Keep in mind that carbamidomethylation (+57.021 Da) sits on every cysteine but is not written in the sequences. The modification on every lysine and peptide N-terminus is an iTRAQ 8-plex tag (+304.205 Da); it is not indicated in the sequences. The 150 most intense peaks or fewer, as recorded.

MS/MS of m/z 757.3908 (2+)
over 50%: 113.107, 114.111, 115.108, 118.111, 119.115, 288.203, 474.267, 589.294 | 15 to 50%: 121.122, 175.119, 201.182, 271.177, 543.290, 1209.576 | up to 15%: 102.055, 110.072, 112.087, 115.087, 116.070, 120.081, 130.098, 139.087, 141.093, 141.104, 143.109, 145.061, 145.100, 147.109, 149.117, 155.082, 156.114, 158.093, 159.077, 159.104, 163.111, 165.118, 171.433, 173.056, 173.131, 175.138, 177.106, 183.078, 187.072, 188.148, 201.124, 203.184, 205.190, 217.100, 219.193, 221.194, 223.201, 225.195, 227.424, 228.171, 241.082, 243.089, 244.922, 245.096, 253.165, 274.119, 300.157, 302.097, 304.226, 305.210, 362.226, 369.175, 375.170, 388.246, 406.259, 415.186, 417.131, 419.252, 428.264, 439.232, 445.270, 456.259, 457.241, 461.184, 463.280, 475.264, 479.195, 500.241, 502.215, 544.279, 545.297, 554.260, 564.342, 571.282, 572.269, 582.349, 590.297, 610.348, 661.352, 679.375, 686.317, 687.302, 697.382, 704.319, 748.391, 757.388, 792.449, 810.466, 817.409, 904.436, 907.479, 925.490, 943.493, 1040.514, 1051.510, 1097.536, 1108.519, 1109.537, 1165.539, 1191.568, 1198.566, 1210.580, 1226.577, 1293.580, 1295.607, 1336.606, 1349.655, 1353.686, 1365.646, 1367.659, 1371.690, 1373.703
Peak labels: [(175.12, "y1 +R"), (288.20, "y2 +L"), (474.27, "y4 +GE"), (589.29, "y5 +N[Deamidated]"), (704.32, "y6 +D"), (817.41, "y7 +L"), (904.44, "y8 +S"), (1051.51, "y9 +F"), (1108.52, "y10 +G"), (406.26, "b1 +T"), (463.28, "b2 +G"), (610.35, "b3 +F"), (697.38, "b4 +S"), (810.47, "b5 +L"), (925.49, "b6 +D"), (1040.51, "b7 +N[Deamidated]"), (1097.54, "b8 +G"), (1226.58, "b9 +E"), (158.09, "y1-NH3"), (271.18, "y2-NH3"), (456.26, "y4-H2O"), (457.24, "y4-NH3"), (571.28, "y5-H2O"), (572.27, "y5-NH3"), (686.32, "y6-H2O"), (687.30, "y6-NH3"), (445.27, "b2-H2O"), (679.38, "b4-H2O"), (792.45, "b5-H2O"), (907.48, "b6-H2O"), (582.35, "a3"), (748.39, "precursor-H2O 2+"), (757.39, "precursor 2+"), (145.06, "int. N[Deamidated]G-CO"), (159.08, "int. GE-CO"), (173.06, "int. N[Deamidated]G"), (187.07, "int. GE"), (201.12, "int. SL"), (300.16, "int. GEL"), (302.10, "int. N[Deamidated]GE"), (102.06, "imm E"), (112.09, "imm R-NH3"), (305.21, "whole tag"), (113.11, "tag reporter"), (114.11, "tag reporter"), (115.11, "tag reporter"), (118.11, "tag reporter"), (119.12, "tag reporter"), (121.12, "tag reporter"), (590.30, "y5 isotope")]
Interpretation: TGFSLDN[Deamidated]GELR, confident
Modified residues: deamidation on N7
Calculated mass: 1512.7727 Da
Intensity explained: 75%
Cleavages seen: 10 of 10
Observed mass: 1512.767 Da
Order not shown by the fragments: none

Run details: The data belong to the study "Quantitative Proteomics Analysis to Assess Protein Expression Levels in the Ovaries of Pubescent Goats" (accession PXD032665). The sample material stems from Capra hircus. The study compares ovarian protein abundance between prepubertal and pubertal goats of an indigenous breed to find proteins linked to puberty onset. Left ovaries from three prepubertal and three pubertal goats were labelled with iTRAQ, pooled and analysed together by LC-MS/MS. The sample: strain: Anhui white goat; material: ovary; itraq mix: prepubertal and pubertal ovaries. Enzyme: trypsin. Spectra were acquired on Q Exactive HF.